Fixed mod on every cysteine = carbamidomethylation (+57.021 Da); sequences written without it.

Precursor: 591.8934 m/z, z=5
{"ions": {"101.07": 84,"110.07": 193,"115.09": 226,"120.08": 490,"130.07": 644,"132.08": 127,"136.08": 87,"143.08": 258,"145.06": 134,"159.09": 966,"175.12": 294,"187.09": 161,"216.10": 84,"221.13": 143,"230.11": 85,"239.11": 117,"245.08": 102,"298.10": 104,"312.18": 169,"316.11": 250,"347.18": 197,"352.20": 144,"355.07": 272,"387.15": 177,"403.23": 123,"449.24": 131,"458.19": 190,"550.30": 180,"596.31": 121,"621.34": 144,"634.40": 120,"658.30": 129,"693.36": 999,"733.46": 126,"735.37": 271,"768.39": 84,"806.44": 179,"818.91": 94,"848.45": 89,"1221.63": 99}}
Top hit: AAEDAVWSGATFITHLFNAM[Oxidation]LPFHHR
Confidence: high
Other possibilities: n/a
Formula: C136H195N37O36S
Monoisotopic mass: 2954.4286 Da
Matched intensity: 69%
Source protein: N-acetylglucosamine-6-phosphate deacetylase (AMDHD2, Q9Y303)
Location: 218-243
Interpreted peaks:
mz,ion
110.07,imm. H
115.09,a2
120.08,imm. F
143.08,b2
145.06,SG internal
159.09,imm. W
175.12,y1
216.10,SGA internal
230.11,GAT internal
239.11,TH internal
245.08,ED internal
298.10,AED-H2O internal
312.18,y2
316.11,AED internal
347.18,y5++
352.20,ITH internal
387.15,b4
449.24,y3
458.19,b5
596.31,y4
693.36,y5
768.39,y12++
806.44,y6
818.91,y13++
1221.63,y10-CH4SO

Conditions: The origin of the sample is Homo sapiens. Recorded for this sample: material: ejaculated spermatozoa. Protein digestion was performed with trypsin. Ion dissociation was performed by HCD.